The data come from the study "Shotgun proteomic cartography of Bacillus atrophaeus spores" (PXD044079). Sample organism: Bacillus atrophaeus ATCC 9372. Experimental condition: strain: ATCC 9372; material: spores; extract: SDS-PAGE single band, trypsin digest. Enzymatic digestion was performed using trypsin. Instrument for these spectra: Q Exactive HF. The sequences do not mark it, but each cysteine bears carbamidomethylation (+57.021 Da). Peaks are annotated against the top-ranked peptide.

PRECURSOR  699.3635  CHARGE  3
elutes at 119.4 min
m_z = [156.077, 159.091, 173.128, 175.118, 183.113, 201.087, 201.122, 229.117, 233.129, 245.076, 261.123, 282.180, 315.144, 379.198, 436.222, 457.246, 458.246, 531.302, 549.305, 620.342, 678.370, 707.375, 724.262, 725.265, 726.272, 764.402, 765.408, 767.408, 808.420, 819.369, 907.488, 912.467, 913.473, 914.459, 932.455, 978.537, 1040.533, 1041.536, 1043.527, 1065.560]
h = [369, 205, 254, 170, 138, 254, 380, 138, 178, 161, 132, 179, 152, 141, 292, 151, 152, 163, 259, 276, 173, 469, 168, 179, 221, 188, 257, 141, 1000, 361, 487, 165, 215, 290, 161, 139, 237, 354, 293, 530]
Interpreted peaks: 379.198 (y3 +TMK) | 436.222 (y4 +G) | 549.305 (y5 +L) | 620.342 (y6 +A) | 707.375 (y7 +S) | 808.420 (y8 +T) | 907.488 (y9 +V) | 978.537 (y10 +A) | 1065.560 (y11 +S) | 201.122 (b2 +VT) | 819.369 (b8) | 932.455 (b9 +L) | 261.123 (y2-NH3) | 183.113 (b2-H2O) | 282.180 (b3-H2O) | 173.128 (a2) | 229.117 (int(DL))
Match: VTVSTESDLVSAVTSALGTMK
Confidence: secure
Mods: none
Molecular formula: C88H154N22O34S
Error: -1.5 ppm
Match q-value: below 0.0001
Protein's organism: Bacillus atrophaeus
Residues whose order the peaks leave open: V1-T2, V3-D8, T19-K21